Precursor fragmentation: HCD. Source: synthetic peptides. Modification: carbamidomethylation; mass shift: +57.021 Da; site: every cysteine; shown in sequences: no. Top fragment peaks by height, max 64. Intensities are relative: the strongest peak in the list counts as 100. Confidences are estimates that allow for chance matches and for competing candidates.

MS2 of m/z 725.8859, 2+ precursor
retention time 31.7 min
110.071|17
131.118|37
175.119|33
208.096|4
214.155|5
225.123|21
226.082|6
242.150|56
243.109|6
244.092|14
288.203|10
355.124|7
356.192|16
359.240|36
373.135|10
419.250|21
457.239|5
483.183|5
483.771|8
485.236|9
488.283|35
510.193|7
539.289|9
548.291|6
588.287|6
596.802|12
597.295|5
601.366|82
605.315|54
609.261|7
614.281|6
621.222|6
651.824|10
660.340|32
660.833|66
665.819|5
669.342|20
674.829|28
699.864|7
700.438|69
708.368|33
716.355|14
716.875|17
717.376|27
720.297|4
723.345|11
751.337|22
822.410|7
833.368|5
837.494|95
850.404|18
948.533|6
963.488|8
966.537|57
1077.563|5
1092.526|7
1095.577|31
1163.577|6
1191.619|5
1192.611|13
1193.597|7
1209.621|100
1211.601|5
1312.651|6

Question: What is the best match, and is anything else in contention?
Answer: LQNEEHVIEALR
Conf.: 99%
Competing matches: -

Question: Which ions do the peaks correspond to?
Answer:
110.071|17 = H immonium
131.118|37 = unknown
175.119|33 = y1
208.096|4 = unknown
214.155|5 = a2
225.123|21 = b2-NH3
226.082|6 = internal-NE-H2O
242.150|56 = b2
243.109|6 = internal-QN
244.092|14 = internal-NE
288.203|10 = y2
355.124|7 = internal-NEE-H2O
356.192|16 = b3
359.240|36 = y3
373.135|10 = internal-NEE
419.250|21 = y7 2+
457.239|5 = a4
483.183|5 = unknown
483.771|8 = y8 2+
485.236|9 = b4
488.283|35 = y4
510.193|7 = internal-NEEH
539.289|9 = y9-H2O 2+
548.291|6 = y9 2+
588.287|6 = unknown
596.802|12 = y10-NH3 2+
597.295|5 = unknown
601.366|82 = y5
605.315|54 = y10 2+
609.261|7 = unknown
614.281|6 = b5
621.222|6 = unknown
651.824|10 = unknown
660.340|32 = y11-H2O 2+
660.833|66 = y11-NH3 2+
665.819|5 = unknown
669.342|20 = y11 2+
674.829|28 = unknown
699.864|7 = unknown
700.438|69 = y6
708.368|33 = unknown
716.355|14 = unknown
716.875|17 = prec-H2O 2+
717.376|27 = prec-NH3 2+
720.297|4 = unknown
723.345|11 = a6
751.337|22 = b6
822.410|7 = a7
833.368|5 = unknown
837.494|95 = y7
850.404|18 = b7
948.533|6 = y8-H2O
963.488|8 = b8
966.537|57 = y8
1077.563|5 = y9-H2O
1092.526|7 = b9
1095.577|31 = y9
1163.577|6 = b10
1191.619|5 = y10-H2O
1192.611|13 = unknown
1193.597|7 = unknown
1209.621|100 = y10
1211.601|5 = unknown
1312.651|6 = unknown

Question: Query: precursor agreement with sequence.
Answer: Calculated m/z: 725.8861; error: -0.2 ppm.

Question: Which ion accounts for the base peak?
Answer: The ion observed at m/z 1209.621 is y10. It represents the last 10 residues (NEEHVIEALR), charge 1+.

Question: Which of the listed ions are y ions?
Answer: y1, y2, y3, y4, y5, y6, y7, y8, y9, y10 and y11.

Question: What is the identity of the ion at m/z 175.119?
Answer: Assignment for m/z 175.119: y1, i.e. the last residue (R), charge 1+.